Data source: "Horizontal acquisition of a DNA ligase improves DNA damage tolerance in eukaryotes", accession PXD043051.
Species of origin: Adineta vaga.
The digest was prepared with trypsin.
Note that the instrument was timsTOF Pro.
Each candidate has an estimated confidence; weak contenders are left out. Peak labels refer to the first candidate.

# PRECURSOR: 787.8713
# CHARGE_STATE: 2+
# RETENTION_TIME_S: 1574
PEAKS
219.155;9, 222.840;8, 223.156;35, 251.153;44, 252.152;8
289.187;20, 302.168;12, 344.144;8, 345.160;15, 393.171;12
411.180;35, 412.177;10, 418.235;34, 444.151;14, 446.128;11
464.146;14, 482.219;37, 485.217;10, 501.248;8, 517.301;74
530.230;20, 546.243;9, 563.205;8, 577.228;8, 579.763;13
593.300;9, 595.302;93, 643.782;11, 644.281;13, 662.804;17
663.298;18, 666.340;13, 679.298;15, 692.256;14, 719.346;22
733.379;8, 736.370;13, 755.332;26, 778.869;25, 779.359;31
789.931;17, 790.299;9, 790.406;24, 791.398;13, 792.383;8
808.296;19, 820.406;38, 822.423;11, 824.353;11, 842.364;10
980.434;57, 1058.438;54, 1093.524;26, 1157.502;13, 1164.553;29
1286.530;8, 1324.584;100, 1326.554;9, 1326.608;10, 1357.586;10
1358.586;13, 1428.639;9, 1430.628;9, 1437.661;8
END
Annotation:
m/z 223.156: a2
m/z 251.153: b2
m/z 289.187: y3
m/z 344.144: int DVE
m/z 345.160: int IC(+57.02)A
m/z 393.171: b3-H2O
m/z 411.180: b3
m/z 418.235: y4
m/z 464.146: int C(+57.02)STD
m/z 482.219: b4
m/z 517.301: y5
m/z 595.302: b5
m/z 643.782: b11++
m/z 644.281: b11++ M+1
m/z 662.804: y12++
m/z 679.298: b12++
m/z 719.346: y13++
m/z 733.379: y7
m/z 755.332: b6
m/z 778.869: precursor-H2O++
m/z 779.359: precursor-NH3++
m/z 820.406: y8
m/z 824.353: b7-H2O
m/z 842.364: b7
m/z 980.434: y9
m/z 1058.438: b9
m/z 1093.524: y10
m/z 1157.502: b10
m/z 1164.553: y11
m/z 1286.530: b11
m/z 1324.584: y12
m/z 1357.586: b12
m/z 1358.586: b12 M+1
m/z 1428.639: b13
m/z 1437.661: y13
Leading candidate: HIC(+57.02)AIC(+57.02)STDVEAAK
Confidence in the match: very high
Modifications: carbamidomethylation on C3 and carbamidomethylation on C6
Explained intensity: 74%
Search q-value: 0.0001
Observed mass: 1573.728 Da